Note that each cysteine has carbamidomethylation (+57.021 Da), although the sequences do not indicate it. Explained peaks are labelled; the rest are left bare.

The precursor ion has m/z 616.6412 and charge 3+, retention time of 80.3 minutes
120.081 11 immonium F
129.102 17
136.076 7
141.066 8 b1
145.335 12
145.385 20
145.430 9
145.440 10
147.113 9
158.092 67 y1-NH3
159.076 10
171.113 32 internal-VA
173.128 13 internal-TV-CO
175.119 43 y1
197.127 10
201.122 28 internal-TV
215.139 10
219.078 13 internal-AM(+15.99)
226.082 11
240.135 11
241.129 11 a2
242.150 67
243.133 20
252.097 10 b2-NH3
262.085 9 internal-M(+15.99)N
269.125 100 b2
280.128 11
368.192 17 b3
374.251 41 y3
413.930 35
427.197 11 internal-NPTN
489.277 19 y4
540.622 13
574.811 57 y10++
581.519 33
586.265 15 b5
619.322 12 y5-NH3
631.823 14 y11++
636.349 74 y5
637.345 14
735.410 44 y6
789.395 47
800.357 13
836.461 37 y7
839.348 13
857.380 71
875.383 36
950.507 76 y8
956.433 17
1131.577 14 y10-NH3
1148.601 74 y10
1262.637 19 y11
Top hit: (+26.02)-NQVAM(+15.99)NPTNTVFDAKR (prob. 90%)
Mods: an acetaldehyde adduct on the N-terminus and oxidation on M5
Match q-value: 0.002
Protein: Heat shock cognate 71 kDa protein (HSPA8, P11142)

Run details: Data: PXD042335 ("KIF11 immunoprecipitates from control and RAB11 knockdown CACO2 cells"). Sample source (organism): Homo sapiens. Conditions of this sample: strain: Caco2; material: cell lysate immunoprecipitate; genotype: RAB11 knockdown; treatment: anti-KIF11 immunoprecipitation. Proteins were cut into peptides with trypsin. Peptides were fragmented with HCD and the spectra were recorded on Q Exactive HF.